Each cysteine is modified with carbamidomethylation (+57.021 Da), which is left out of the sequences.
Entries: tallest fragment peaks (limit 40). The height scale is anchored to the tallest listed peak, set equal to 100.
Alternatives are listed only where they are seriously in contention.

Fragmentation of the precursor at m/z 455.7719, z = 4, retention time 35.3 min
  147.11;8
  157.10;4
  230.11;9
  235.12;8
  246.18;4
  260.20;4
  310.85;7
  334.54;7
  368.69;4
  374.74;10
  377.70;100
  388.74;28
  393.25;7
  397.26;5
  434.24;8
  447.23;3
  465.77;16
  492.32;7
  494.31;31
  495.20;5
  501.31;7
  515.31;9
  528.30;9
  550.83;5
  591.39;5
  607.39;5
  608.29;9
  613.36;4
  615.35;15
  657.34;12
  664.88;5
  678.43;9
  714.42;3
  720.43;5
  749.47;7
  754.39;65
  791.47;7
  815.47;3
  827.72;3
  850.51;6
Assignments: 147.11 (y1+) | 246.18 (y2+) | 310.85 (b8+++) | 388.74 (b6++) | 393.25 (y3+) | 465.77 (b8++) | 492.32 (y4+) | 515.31 (b9++) | 550.83 (b10++) | 591.39 (y5+) | 615.35 (b11++) | 664.88 (b12++) | 714.42 (b13++) | 720.43 (y6+) | 791.47 (y7+)
What it could be: {"[Carbamyl]-RARLVHPGVAEVVFVK": "50%"}
Neutral mass: 1819.058 Da

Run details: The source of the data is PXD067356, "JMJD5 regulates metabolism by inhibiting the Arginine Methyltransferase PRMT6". The study covers Homo sapiens and Mus musculus. Recorded for this sample: genotype: JMJD5 wild type. Cleaved with trypsin. The spectra come from Orbitrap Fusion Lumos, and fragmentation was by HCD.